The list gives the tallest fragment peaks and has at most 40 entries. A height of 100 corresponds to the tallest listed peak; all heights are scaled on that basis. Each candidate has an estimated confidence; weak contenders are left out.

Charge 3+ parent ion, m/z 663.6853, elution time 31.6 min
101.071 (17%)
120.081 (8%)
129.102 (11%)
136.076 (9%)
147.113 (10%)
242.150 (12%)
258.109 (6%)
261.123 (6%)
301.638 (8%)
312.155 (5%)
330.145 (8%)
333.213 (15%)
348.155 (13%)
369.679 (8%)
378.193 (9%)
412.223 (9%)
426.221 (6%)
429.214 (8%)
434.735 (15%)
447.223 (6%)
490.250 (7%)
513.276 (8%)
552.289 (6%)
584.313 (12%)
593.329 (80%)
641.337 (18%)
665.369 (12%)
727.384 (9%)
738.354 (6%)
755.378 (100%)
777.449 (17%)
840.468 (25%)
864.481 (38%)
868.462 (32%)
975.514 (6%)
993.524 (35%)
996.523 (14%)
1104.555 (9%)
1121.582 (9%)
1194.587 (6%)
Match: IRENAGNLQESLAPYSVK
Probability correct: 99%
Formula: C86H141N25O29
Calculated monoisotopic mass: 1988.0327 Da
Mass error: +0.7 ppm
Intensity explained: 92%
Bond coverage: 11 of 17
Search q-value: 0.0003
Observed mass: 1988.034 Da
Order not fixed by the main ion series: I1-N4, L12-A13, P14-Y15, S16-V17
What each peak is: 101.07 = Q immonium; 129.10 = y1-H2O; 136.08 = Y immonium; 147.11 = y1; 242.15 = int. LQ; 258.11 = int. QE; 261.12 = int. PY; 330.15 = int. PYS-H2O; 333.21 = y3; 348.16 = int. PYS; 369.68 = b7-NH3(2+); 378.19 = b7(2+); 426.22 = b8-NH3(2+); 434.74 = b8(2+); 447.22 = int. PYSV; 490.25 = b9-NH3(2+); 513.28 = b4; 552.29 = y10-H2O(2+); 584.31 = b5; 593.33 = y5; 641.34 = b6; 727.38 = a7; 738.35 = b7-NH3; 755.38 = b7; 777.45 = y7; 840.47 = a8; 864.48 = y8; 868.46 = b8; 975.51 = y9-H2O; 993.52 = y9; 996.52 = b9; 1104.56 = y10-NH3; 1121.58 = y10; 1194.59 = b11-H2O

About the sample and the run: Material from Xenopus laevis was analysed. Recorded for this sample: material: calvaria bone (frontoparietal); time: stage NF60 (metamorphic tadpole). The protease used was trypsin. The spectra come from Q Exactive HF-X, and fragmentation was by HCD.